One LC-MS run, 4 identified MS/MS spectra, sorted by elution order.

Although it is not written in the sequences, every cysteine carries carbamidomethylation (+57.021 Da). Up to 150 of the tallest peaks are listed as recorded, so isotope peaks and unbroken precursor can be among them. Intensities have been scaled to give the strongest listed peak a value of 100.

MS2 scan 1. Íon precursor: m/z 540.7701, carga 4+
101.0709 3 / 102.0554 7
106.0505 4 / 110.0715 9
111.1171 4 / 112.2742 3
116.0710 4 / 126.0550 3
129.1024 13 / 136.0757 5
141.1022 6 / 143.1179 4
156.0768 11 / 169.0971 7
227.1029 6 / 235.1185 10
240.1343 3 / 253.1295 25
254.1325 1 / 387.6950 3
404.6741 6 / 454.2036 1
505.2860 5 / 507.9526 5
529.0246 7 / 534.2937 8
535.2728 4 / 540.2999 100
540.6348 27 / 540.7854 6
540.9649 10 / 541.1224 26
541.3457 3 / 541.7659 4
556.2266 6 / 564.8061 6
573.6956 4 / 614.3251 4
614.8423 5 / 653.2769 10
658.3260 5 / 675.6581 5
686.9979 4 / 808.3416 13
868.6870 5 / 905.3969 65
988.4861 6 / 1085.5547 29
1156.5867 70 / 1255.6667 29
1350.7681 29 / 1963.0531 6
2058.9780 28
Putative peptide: GLKERSTSEPAVPPEEAEPH
Posterior probability: 90%
PTMs: none
Assigned peaks:
1156.5867,b11
905.3969,y8
1255.6667,b12
1085.5547,b10
253.1295,y2
808.3416,y7
156.0768,y1
235.1185,y2-H2O
653.2769,internal PPEEAE
110.0715,Imm-H
169.0971,internal PA
102.0554,Imm-E
556.2266,internal PEEAE
227.1029,y4(2+)
404.6741,y7(2+)
141.1022,b3-H2O(2+)
988.4861,b9
143.1179,a2
254.1325,y2 iso1

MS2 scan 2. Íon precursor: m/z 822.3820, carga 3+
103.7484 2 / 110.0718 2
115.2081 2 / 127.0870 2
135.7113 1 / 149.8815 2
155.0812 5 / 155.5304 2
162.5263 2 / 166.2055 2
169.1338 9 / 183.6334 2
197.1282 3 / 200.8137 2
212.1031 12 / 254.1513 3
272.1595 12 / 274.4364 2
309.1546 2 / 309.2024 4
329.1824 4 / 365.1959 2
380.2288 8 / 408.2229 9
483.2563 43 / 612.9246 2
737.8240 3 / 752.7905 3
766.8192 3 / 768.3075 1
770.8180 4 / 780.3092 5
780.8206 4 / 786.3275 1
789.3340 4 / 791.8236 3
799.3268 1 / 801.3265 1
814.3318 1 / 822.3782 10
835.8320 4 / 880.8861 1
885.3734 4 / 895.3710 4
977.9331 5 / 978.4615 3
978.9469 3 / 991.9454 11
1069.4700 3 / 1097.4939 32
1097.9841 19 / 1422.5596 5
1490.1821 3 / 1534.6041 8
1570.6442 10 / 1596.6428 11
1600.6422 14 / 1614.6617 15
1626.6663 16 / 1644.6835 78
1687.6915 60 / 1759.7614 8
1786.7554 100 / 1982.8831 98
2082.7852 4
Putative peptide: LSGERCDTCSQQHQVPVPGGPVG
Posterior probability: 90%
PTMs: only the fixed ones
Assigned peaks:
1786.7554,b15
1982.8831,b17
1687.6915,b14
483.2563,y6
1097.4939,b20(2+)
212.1031,internal PGG
272.1595,y3
991.9454,b17(2+)
822.3782,precursor(3+)
169.1338,internal VP-CO
408.2229,internal PVPGG
155.0812,internal PG
329.1824,y4
835.8320,b14-NH3(2+)
885.3734,b15-NH3(2+)
197.1282,internal VP
254.1513,y3-H2O
309.1546,internal PGGP
110.0718,Imm-H
365.1959,internal HQV
127.0870,internal PG-CO
801.3265,b7-NH3

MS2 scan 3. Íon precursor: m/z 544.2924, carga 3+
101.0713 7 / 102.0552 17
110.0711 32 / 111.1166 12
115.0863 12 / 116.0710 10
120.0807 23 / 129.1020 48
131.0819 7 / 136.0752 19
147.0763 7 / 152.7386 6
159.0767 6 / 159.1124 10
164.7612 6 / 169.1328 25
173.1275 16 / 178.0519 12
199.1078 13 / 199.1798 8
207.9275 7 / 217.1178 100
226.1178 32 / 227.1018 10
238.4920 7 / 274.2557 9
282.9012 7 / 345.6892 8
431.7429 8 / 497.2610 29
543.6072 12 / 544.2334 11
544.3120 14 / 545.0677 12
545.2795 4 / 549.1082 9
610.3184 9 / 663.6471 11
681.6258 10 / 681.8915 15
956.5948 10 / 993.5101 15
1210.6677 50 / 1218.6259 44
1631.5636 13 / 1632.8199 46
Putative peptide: KGGKPEPPAMPQPVPT
Posterior probability: 90%
PTMs: none
Assigned peaks:
217.1178,y2
1218.6259,b12
226.1178,b3-NH3
497.2610,b10(2+)
102.0552,y1-H2O
993.5101,b10
199.1078,y2-H2O
431.7429,b9(2+)
101.0713,Imm-Q

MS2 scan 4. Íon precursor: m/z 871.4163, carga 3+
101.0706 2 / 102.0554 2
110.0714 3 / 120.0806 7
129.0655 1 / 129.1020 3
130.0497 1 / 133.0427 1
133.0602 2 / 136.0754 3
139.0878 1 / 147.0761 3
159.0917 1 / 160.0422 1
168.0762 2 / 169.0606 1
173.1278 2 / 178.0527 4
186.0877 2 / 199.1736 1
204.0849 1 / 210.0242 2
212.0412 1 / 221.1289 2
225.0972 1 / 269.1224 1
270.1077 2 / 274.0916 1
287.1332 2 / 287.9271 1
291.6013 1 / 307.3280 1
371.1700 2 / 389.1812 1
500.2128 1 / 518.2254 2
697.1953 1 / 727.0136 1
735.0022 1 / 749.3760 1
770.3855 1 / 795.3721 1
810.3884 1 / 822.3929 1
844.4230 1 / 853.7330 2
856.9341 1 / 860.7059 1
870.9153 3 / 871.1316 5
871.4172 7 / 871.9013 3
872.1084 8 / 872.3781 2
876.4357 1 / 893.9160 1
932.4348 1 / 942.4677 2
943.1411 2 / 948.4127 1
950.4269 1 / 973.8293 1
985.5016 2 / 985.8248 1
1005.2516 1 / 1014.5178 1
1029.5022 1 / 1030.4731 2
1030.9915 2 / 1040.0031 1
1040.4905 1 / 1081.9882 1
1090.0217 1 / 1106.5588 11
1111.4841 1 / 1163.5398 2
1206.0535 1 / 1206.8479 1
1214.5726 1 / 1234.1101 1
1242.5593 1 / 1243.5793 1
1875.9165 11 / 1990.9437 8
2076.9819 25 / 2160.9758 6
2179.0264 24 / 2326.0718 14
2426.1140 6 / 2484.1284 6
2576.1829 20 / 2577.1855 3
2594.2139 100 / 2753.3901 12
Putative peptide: QGTFTSDYSKYLDSRRAQDFVQ
Posterior probability: 90%
PTMs: none
Assigned peaks:
2179.0264,y18
2326.0718,y19
1106.5588,y9
1875.9165,y15
1990.9437,y16
871.4172,precursor(3+)
120.0806,Imm-F
2484.1284,y21
2160.9758,y18-H2O
136.0754,Imm-Y
147.0761,y1
101.0706,a1
287.1332,b3
270.1077,b3-NH3
1163.5398,y19(2+)
1030.4731,y17-H2O(2+)
518.2254,b5-NH3
1030.9915,y17-NH3(2+)
168.0762,b2-H2O
186.0877,b2
130.0497,y1-NH3
1090.0217,y18(2+)
856.9341,y14(2+)
269.1224,b3-H2O
169.0606,b2-NH3
749.3760,y12(2+)
129.0655,y1-H2O

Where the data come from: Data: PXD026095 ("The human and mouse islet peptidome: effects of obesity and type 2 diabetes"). Species listed for the study: Homo sapiens and Mus musculus. Islet or cell lysis in guanidine HCl, organic solvent precipitation, Oasis PRiME HLB µElution SPE, reduction and alkylation of lysates; nano LC-ESI positive on Q Exactive Plus, top-10 DDA plus targeted product ion scans; PEAKS search. These peptides were analyzed without prior protease digestion.